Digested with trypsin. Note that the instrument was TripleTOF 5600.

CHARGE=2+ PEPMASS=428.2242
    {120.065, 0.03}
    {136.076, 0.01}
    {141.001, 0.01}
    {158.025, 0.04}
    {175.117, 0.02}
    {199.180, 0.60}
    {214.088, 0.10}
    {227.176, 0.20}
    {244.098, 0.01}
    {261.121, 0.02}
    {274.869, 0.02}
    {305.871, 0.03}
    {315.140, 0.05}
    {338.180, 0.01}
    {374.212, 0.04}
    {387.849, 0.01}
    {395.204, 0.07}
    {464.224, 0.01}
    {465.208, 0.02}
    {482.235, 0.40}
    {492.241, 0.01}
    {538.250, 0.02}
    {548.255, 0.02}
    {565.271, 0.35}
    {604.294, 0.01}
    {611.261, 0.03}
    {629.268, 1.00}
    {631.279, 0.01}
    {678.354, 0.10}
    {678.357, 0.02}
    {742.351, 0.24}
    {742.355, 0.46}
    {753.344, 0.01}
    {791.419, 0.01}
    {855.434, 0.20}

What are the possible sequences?
ILM[Oxidation]SGYR 99%

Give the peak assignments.
136.076 [imm Y], 175.117 [y1], 199.180 [a2], 227.176 [b2], 315.140 [y5(2+)], 338.180 [y2], 374.212 [b3], 395.204 [y3], 464.224 [y4-H2O], 465.208 [y4-NH3], 482.235 [y4], 565.271 [y5-CH4SO], 611.261 [y5-H2O], 629.268 [y5], 678.357 [y6-CH4SO], 742.355 [y6], 855.434 [prec]

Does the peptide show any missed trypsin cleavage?
Zero.

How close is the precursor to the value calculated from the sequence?
Compared with the calculated m/z (428.2233), the error amounts to +2.1 ppm.

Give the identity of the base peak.
m/z 629.268 represents y5, namely the last 5 residues (MSGYR), charge 1+.